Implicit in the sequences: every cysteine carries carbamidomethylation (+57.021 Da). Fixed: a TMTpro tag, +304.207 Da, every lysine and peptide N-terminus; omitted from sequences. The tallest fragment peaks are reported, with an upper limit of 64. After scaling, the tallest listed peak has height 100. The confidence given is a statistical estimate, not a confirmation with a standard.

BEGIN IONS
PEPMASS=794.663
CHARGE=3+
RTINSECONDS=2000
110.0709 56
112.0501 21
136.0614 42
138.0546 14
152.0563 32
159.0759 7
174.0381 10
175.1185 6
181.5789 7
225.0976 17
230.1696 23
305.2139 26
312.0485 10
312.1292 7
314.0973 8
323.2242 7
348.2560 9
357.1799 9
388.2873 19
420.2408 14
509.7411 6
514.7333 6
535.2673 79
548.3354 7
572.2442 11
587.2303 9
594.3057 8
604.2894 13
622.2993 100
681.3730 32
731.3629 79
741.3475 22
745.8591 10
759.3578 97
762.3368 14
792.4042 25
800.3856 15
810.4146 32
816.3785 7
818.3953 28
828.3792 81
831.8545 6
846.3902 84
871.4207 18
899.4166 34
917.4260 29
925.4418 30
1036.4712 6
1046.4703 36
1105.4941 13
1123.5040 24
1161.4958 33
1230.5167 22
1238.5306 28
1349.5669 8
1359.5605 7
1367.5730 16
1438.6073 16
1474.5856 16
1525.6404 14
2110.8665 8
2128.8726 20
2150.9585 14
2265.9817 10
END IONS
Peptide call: DDSHSAEDS[Phospho]EDEKDD (99%)
Molecular formula: C79[13C]14H143N20[15N]4O46P | Calculated monoisotopic mass: 2380.9677 Da | Matched intensity: 77% | Backbone bonds with an ion: 11 of 14 | Protein match: Nuclear ubiquitous casein and cyclin-dependent kinase substrate 1 (Nucks1, Q80XU3) | Observed mass: 2380.967 Da | Order not shown by the fragments: S9-E10, K13-D15
Identified fragments:
ion	m/z
b3	622.2993
b4	759.3578
b5	846.3902
b5-H2O	828.3792
b2	535.2673
a4	731.3629
imm H	110.0709
b7	1046.4703
b6-H2O	899.4166
b8	1161.4958
y4	810.4146
y3	681.3730
y5	925.4418
b6	917.4260
y8-H3PO4	1238.5306
a5	818.3953
whole tag	305.2139
y4-H2O	792.4042
y7-H3PO4	1123.5040
b4-H2O	741.3475
b9-H3PO4	1230.5167
SH internal	225.0976
b11-H3PO4	1474.5856
y9-H3PO4	1367.5730
y10-H3PO4	1438.6073
y11-H3PO4	1525.6404
b14-H3PO4	2150.9585
b1	420.2408
b3-H2O	604.2894
b8-H2O²⁺	572.2442
a3	594.3057
b10-H3PO4	1359.5605
SA internal	159.0759
SHS internal	312.1292
KD internal	548.3354
b7-H2O²⁺	514.7333
y12-H3PO4²⁺	831.8545
y6-H2O	1036.4712

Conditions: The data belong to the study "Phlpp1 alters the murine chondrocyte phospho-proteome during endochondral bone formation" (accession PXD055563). The sample was taken from Mus musculus. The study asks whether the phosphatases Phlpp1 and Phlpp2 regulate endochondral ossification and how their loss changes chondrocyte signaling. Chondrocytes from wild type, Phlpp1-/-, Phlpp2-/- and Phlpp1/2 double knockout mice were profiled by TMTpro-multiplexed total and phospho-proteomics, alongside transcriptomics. Recorded for this sample: material: chondrocytes; extract: phosphopeptide enriched (Fe-NTA); fraction: 07. Enzymatic digestion was performed using trypsin. The peptides were measured on Orbitrap Fusion Lumos.